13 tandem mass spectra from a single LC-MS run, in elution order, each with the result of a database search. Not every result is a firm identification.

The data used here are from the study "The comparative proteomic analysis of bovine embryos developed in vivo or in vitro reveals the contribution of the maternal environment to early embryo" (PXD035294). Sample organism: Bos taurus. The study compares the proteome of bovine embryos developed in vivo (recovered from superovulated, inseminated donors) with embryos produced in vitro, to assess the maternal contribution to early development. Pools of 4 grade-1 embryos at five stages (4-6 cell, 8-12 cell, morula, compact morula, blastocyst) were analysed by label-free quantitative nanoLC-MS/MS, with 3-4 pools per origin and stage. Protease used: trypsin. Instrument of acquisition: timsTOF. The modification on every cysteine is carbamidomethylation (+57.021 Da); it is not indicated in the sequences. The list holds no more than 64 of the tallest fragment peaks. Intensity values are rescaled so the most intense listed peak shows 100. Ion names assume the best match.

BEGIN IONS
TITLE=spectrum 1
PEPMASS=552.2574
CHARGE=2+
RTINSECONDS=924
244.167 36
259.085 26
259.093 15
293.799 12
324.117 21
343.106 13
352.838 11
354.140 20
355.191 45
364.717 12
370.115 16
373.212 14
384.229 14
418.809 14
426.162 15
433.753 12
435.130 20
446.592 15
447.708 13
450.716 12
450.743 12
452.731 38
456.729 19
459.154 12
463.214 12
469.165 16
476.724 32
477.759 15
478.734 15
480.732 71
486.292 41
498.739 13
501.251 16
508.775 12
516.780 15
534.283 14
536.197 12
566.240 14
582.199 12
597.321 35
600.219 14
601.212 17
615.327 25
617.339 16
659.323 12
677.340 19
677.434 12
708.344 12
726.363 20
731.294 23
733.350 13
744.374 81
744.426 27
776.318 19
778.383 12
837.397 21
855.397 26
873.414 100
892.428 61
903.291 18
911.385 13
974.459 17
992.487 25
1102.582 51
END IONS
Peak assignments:
- y2, 244.17
- y3-H2O, 355.19
- y3, 373.21
- y8-H2O^2, 478.73
- y4, 486.29
- y5-H2O, 597.32
- b5-H2O, 600.22
- y5, 615.33
- y6-H2O, 726.36
- y6, 744.37
- y7-H2O, 855.40
- y7, 873.41
- y8, 974.46
Peptide call: ETEEELEPK, very high
Bonds covered: 7 of 8

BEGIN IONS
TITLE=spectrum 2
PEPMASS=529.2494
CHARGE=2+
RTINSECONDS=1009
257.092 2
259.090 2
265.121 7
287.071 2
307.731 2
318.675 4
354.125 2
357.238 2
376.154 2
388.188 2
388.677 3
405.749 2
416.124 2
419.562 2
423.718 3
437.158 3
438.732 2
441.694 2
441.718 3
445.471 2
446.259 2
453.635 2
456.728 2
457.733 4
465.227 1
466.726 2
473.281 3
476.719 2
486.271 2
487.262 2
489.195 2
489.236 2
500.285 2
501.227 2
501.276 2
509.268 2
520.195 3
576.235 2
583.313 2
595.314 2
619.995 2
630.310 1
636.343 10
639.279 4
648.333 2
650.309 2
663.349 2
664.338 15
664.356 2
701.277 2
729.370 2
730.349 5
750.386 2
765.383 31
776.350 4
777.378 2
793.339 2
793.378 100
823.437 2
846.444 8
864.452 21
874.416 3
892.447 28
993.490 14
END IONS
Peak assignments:
- y2, 265.12
- y3-H2O, 376.15
- b7-H2O^2, 388.19
- b7-NH3^2, 388.68
- a5, 473.28
- b5, 501.28
- a6, 636.34
- b6, 664.34
- y6, 701.28
- a7, 765.38
- b7-NH3, 776.35
- b7, 793.38
- a8, 864.45
- b8, 892.45
Peptide call: SIRSGYEVM[Oxidation], very high
Bonds covered: 5 of 8

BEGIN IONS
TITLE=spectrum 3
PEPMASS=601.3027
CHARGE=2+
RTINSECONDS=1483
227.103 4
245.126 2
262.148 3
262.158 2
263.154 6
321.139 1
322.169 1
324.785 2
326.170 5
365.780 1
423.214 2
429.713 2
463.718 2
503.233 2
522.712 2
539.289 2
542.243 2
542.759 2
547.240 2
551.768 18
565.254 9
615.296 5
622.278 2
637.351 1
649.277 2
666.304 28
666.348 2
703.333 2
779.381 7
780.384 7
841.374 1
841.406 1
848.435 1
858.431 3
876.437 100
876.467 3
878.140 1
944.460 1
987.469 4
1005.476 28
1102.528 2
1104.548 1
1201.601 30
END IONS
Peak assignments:
- int(PE), 227.10
- y2-NH3, 245.13
- y2, 262.15
- b3, 326.17
- y8-H2O^2, 429.71
- y10-H2O^2, 542.76
- y5-H2O, 547.24
- y10^2, 551.77
- y5, 565.25
- int(PLTSTD), 615.30
- b6, 637.35
- y6-NH3, 649.28
- y6, 666.30
- y7, 779.38
- y8-H2O, 858.43
- y8, 876.44
- y9-H2O, 987.47
- y9, 1005.48
- y10, 1102.53
- precursor, 1201.60
Peptide call: VPEPLTSTDSR, very high
Bonds covered: 7 of 10

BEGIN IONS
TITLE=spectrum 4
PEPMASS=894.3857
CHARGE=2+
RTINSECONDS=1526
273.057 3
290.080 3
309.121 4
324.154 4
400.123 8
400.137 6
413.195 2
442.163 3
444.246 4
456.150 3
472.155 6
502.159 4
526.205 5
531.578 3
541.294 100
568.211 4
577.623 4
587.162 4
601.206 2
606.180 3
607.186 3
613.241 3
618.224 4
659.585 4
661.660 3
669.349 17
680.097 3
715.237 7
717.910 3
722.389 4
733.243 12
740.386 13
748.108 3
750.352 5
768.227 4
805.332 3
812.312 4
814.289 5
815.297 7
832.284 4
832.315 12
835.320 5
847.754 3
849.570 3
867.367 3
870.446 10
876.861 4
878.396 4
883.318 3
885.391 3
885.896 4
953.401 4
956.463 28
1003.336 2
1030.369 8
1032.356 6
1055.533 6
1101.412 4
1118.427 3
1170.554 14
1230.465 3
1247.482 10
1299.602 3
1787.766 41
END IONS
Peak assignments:
- b2, 290.08
- int(PPE), 324.15
- b3-H2O, 400.12
- y4, 444.25
- b4-NH3, 472.16
- y5, 541.29
- b5, 618.22
- y7, 669.35
- b6-H2O, 715.24
- y8-H2O, 722.39
- b6, 733.24
- y8, 740.39
- b7-H2O, 814.29
- b7-NH3, 815.30
- b7, 832.32
- precursor-H2O^2, 885.39
- precursor-H2O^2 13C, 885.90
- y10, 956.46
- b9-H2O, 1030.37
- y11, 1055.53
- b10-H2O, 1101.41
- y12, 1170.55
- b12-NH3, 1230.47
- b12, 1247.48
- y13, 1299.60
- precursor, 1787.77
Peptide call: ECQAEDVSEAGAPPEAK, very high
Bonds covered: 9 of 16

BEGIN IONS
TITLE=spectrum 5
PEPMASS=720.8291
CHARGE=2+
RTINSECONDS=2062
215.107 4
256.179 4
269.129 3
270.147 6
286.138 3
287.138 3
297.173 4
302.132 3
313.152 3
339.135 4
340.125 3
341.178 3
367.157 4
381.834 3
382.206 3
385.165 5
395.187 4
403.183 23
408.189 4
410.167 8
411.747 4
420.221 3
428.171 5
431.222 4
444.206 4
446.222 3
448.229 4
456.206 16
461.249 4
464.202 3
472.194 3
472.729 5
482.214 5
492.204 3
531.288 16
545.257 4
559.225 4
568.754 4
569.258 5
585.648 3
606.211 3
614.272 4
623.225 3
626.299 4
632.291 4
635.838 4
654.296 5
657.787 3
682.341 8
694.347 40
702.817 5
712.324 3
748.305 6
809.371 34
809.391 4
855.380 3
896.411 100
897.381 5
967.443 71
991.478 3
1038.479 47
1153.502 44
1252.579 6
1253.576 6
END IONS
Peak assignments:
- y2-H2O, 256.18
- b3-H2O, 270.15
- int(VDA), 286.14
- int(SVD), 302.13
- b4-H2O, 385.17
- b4, 403.18
- b5-H2O, 456.21
- y5, 531.29
- b6, 545.26
- y11-NH3^2, 568.75
- y11-NH3^2 13C, 569.26
- b7-H2O, 614.27
- b7, 632.29
- y6, 694.35
- precursor-NH3^2, 712.32
- y7, 809.37
- y8, 896.41
- y9, 967.44
- y10, 1038.48
- y11, 1153.50
- y12, 1252.58
- y12 13C, 1253.58
Peptide call: TSVDAASDYAEGVR, very high
Bonds covered: 8 of 13

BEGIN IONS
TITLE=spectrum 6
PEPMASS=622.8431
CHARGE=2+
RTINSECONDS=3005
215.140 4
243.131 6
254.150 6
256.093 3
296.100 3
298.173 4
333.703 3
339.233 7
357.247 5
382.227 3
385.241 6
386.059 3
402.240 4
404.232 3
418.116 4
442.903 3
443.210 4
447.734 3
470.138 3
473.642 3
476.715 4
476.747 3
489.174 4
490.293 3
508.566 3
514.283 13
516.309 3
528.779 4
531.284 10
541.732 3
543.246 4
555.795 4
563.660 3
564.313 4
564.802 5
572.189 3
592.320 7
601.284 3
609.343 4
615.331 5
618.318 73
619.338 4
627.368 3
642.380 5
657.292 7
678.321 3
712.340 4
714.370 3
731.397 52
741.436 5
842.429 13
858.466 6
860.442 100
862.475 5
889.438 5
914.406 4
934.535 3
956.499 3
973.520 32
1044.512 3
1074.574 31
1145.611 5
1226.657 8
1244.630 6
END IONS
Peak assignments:
- y9-H2O^2, 528.78
- b7-NH3, 714.37
- b7, 731.40
- b8-H2O, 842.43
- b8, 860.44
- b9-NH3, 956.50
- b9, 973.52
- y9, 1074.57
Peptide call: AVAMVMKEIPR, low

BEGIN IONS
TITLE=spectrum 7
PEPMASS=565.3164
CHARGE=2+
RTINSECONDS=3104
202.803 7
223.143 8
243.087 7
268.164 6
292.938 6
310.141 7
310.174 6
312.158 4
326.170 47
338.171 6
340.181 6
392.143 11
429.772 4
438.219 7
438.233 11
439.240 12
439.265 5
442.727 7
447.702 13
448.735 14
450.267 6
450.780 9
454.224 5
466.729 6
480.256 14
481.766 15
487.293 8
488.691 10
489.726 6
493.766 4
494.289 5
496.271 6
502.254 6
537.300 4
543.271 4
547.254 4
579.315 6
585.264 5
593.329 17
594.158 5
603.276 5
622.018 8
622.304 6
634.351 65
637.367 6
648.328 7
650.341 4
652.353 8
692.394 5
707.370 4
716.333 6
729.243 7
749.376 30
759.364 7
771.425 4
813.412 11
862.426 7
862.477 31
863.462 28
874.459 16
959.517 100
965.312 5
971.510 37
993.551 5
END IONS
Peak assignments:
- b3, 326.17
- y8-H2O^2, 450.27
- b5, 496.27
- y5, 634.35
Peptide call: DPLAVDKIMK, very low

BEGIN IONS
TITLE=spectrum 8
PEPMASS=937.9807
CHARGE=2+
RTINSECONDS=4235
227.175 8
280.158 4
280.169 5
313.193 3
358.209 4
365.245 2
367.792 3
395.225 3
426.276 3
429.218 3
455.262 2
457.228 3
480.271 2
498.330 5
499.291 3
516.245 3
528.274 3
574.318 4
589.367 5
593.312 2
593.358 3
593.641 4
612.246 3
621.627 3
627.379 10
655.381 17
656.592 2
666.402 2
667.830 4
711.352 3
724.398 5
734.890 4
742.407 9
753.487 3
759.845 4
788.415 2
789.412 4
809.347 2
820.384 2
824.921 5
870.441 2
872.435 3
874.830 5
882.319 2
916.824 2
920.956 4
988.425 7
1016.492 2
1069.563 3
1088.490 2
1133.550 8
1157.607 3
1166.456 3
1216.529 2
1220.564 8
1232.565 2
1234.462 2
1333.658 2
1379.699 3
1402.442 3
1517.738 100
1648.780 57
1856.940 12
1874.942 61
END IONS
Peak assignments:
- b2, 227.18
- b3, 358.21
- b4, 455.26
- b6, 655.38
- b7-H2O, 724.40
- b7, 742.41
- y7, 788.42
- y16-H2O^2, 872.44
- b10-H2O, 1069.56
- y10, 1133.55
- y11, 1220.56
- y12, 1333.66
- y14, 1517.74
- y15, 1648.78
- precursor, 1874.94
Peptide call: ILMPSLSPTM[Oxidation]EEGNIVK, high
Bonds covered: 7 of 16

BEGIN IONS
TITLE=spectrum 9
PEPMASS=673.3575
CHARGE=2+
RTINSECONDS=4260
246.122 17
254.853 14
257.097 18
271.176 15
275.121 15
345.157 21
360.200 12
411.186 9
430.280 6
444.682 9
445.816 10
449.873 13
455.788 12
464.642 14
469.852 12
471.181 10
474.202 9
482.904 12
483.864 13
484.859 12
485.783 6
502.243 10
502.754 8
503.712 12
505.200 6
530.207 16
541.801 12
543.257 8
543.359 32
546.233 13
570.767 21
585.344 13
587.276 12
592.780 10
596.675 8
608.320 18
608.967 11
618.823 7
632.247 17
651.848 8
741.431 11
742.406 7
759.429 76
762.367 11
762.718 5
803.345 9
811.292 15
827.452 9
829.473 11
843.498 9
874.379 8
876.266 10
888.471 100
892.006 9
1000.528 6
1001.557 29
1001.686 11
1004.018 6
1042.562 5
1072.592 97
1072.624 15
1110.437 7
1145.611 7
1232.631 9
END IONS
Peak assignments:
- a2, 246.12
- y2-NH3, 271.18
- b3, 345.16
- y4, 430.28
- int(CALE), 474.20
- y5, 543.36
- b5, 587.28
- y7-H2O, 741.43
- y7-NH3, 742.41
- y7, 759.43
- b7, 803.35
- y8, 888.47
- y9, 1001.56
- y10, 1072.59
- y11, 1232.63
Peptide call: ICALESELAALR, very high
Bonds covered: 7 of 11

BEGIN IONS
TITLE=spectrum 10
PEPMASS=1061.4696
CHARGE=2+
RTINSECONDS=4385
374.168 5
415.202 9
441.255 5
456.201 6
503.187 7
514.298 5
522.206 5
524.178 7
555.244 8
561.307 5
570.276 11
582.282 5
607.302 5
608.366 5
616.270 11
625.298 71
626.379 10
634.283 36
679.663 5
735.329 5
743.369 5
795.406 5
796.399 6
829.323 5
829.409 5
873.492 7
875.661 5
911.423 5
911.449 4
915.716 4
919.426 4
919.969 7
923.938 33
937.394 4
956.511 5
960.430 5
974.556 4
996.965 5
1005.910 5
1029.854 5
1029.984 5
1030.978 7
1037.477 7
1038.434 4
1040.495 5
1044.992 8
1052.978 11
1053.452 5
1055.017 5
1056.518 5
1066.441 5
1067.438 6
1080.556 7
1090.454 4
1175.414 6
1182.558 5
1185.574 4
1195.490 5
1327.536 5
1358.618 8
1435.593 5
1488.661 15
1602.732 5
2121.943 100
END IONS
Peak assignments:
- b4-H2O, 503.19
- b5-H2O, 616.27
- y5, 625.30
- b5, 634.28
- b6, 735.33
- y7, 795.41
- b8, 937.39
- y17^2, 996.97
- a9, 1038.43
- precursor-NH3^2, 1052.98
- y9, 1056.52
- b9, 1066.44
- b9 13C, 1067.44
- y10, 1185.57
- b10-H2O, 1195.49
- b11, 1327.54
- y13, 1488.66
- precursor, 2121.94
Peptide call: EM[Oxidation]PFITSDEFNGIPAYM[Oxidation]K, high
Bonds covered: 7 of 17

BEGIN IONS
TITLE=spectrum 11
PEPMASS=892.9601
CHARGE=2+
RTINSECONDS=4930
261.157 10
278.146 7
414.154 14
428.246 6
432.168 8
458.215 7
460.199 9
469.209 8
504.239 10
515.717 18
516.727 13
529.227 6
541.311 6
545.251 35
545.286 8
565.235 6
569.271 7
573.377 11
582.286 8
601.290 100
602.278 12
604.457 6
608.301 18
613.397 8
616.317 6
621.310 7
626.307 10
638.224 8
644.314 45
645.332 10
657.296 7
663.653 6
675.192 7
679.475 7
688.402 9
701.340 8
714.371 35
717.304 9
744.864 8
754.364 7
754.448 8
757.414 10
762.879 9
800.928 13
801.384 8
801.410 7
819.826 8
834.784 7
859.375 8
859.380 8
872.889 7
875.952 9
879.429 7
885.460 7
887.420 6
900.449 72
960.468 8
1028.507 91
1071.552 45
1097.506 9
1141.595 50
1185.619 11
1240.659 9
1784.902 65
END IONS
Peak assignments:
- y4, 504.24
- int(LQWL), 541.31
- b6, 545.25
- y5, 601.29
- b7-H2O, 626.31
- b7, 644.31
- y6, 714.37
- b8, 757.41
- b9, 885.46
- y7, 900.45
- y8, 1028.51
- b10, 1071.55
- y9, 1141.60
- y10, 1240.66
- precursor, 1784.90
Peptide call: AISSDAVLQWLPEEAR, high
Bonds covered: 7 of 15

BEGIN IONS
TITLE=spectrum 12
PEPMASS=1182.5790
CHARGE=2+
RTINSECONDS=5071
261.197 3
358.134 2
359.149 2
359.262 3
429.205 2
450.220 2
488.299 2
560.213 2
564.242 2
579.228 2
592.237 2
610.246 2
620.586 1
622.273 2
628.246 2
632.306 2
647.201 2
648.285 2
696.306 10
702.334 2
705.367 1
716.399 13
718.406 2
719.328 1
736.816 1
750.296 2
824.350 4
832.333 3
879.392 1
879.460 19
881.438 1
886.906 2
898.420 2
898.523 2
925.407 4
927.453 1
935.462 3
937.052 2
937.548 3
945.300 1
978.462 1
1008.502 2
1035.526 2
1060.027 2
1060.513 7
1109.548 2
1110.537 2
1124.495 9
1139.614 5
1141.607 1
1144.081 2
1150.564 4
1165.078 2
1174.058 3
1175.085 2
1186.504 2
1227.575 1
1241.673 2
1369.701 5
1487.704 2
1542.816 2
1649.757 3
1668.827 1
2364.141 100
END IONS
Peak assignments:
- y3, 359.26
- y4, 488.30
- b7, 696.31
- y6, 716.40
- b9, 824.35
- y7, 879.46
- b10, 925.41
- y17-NH3^2, 935.46
- y18-H2O^2, 978.46
- b12, 1124.50
- y9, 1139.61
- precursor-NH3^2, 1174.06
- y15, 1668.83
- precursor, 2364.14
Peptide call: FVSGSM[Oxidation]AGATAQTFIYPMEVLK, high
Bonds covered: 9 of 21

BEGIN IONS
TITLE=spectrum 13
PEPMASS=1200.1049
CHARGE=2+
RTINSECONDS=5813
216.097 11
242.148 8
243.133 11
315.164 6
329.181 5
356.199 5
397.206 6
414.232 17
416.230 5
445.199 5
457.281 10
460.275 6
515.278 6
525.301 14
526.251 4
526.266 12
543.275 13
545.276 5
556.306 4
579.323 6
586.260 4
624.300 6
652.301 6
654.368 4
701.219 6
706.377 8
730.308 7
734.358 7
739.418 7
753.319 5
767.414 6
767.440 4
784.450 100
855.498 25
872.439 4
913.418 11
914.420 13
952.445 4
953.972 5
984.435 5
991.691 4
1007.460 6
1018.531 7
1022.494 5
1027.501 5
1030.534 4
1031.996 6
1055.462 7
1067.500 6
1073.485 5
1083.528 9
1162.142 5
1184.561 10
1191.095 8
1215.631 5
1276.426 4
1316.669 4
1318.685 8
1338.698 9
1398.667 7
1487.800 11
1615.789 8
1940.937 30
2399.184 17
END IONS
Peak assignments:
- int(SQ), 216.10
- y2-H2O, 242.15
- y2-NH3, 243.13
- b3, 315.16
- y3-H2O, 329.18
- b4-NH3, 397.21
- b4, 414.23
- y4, 460.28
- a5, 515.28
- int(PNILS), 525.30
- b5-NH3, 526.25
- b5, 543.28
- y7-NH3, 767.44
- y7, 784.45
- y8, 855.50
- b9, 913.42
- b10-H2O, 952.45
- b11, 1083.53
- b12, 1184.56
- precursor-H2O^2, 1191.10
- y11, 1215.63
- y12, 1316.67
- precursor, 2399.18
Peptide call: SLNVEPDGTGLTCSLAPNILSQL, high
Bonds covered: 9 of 22